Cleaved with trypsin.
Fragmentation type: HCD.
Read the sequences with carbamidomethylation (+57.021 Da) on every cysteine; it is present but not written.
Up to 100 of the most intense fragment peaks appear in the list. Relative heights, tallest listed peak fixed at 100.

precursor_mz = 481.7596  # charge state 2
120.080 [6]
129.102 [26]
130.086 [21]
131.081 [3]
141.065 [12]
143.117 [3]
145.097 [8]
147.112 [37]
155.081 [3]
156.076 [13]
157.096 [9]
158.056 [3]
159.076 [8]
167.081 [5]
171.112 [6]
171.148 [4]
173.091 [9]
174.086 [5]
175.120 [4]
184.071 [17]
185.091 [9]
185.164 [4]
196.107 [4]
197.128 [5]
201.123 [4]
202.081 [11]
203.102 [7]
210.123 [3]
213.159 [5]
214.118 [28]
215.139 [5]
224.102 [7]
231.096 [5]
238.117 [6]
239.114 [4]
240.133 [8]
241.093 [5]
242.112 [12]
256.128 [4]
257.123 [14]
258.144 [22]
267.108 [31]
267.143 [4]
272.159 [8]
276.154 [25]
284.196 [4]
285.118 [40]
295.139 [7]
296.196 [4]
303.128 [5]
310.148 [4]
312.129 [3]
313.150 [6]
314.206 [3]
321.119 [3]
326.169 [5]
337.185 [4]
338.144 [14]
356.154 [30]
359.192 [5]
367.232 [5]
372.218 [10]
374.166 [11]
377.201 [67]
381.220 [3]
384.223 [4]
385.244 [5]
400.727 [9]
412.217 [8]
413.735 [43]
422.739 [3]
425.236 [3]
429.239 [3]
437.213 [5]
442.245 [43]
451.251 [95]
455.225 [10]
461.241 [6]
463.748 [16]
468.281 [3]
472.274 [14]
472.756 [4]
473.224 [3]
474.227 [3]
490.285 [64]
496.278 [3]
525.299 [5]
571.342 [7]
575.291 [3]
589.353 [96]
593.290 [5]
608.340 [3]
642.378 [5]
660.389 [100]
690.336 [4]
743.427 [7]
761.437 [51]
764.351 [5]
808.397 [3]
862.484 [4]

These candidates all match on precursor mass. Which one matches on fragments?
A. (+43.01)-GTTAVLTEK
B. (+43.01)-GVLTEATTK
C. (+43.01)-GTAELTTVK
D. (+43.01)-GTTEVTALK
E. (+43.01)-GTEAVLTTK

Candidate A: (+43.01)-GTTAVLTEK. b and y ions that find a matching peak: 12 for A, 2 for B, 5 for C, 7 for D and 5 for E.

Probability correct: 0.99
Interpreted peaks: y1-H2O+ (129.102), y1-NH3+ (130.086), internal-AV-CO (143.117), internal-TA-CO (145.097), y1+ (147.112), internal-TA-H2O (155.081), internal-AV (171.112), internal-TA (173.091), a2+ (174.086), b2-H2O+ (184.071), internal-TT-H2O (185.091), internal-VL-CO (185.164), internal-LT-H2O (197.128), b2+ (202.081), internal-TT (203.102), internal-VL (213.159), internal-LT (215.139), internal-TE (231.096), y2-H2O+ (258.144), internal-TAV (272.159), y2+ (276.154), internal-AVL (284.196), b3-H2O+ (285.118), internal-VLT-H2O (296.196), b3+ (303.128), internal-VLT (314.206), b4-H2O+ (356.154), y3-H2O+ (359.192), y7-H2O++ (372.218), b4+ (374.166), y3+ (377.201), y7++ (381.220), internal-TAVL (385.244), y8-H2O++ (422.739), b5-H2O+ (455.225), y4-H2O+ (472.274), p-H2O++ (472.756), y4+ (490.285), y5-H2O+ (571.342), y5+ (589.353), y6-H2O+ (642.378), y6+ (660.389), y7-H2O+ (743.427), y7+ (761.437), y8+ (862.484)